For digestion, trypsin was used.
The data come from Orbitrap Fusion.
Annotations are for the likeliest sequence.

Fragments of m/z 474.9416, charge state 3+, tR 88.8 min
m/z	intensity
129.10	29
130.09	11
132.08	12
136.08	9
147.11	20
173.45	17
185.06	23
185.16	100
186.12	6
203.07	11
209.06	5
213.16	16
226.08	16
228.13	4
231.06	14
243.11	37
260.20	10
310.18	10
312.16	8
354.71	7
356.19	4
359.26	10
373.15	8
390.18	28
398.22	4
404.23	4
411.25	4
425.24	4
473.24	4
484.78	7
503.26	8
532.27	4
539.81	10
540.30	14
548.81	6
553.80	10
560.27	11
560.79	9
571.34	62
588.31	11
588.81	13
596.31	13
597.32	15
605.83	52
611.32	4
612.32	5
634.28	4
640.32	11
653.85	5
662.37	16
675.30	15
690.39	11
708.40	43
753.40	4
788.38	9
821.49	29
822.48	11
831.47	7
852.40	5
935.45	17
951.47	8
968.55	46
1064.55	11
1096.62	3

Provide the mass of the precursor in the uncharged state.
Using (m/z − 1.00728) × 3, the mass is 1421.803 Da.

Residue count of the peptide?
The peptide is 12 residues long.

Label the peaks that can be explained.
- a2, 185.16
- y5, 571.34
- y10++, 605.83
- y8, 968.55
- y6, 708.40
- internal NQ, 243.11
- y7, 821.49
- y1-H2O, 129.10
- internal NQF, 390.18
- y1, 147.11
- b2, 213.16
- y11++, 662.37
- y10-NH3++, 597.32
- y9-NH3++, 540.30
- y1-NH3, 130.09
- y6-H2O, 690.39
- b9, 1064.55
- y9-H2O++, 539.81
- y3, 359.26
- y2, 260.20
- b3-NH3, 310.18
- internal INQF, 503.26
- internal PDV, 312.16
- y6++, 354.71
- y8++, 484.78
- y9++, 548.81
- internal IN, 228.13
- internal PDVL, 425.24
- internal INQ, 356.19
- internal FIH, 398.22
- y7++, 411.25
- y9, 1096.62

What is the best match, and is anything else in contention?
  VINQFIHPDVLK (very strong, 99%)
Probably co-isolated: DDAGKFLDSYYK [z=3] - b2 231.06, y3 473.24, y4 560.27, b6 634.28, y5 675.30, y6 788.38, y7 935.45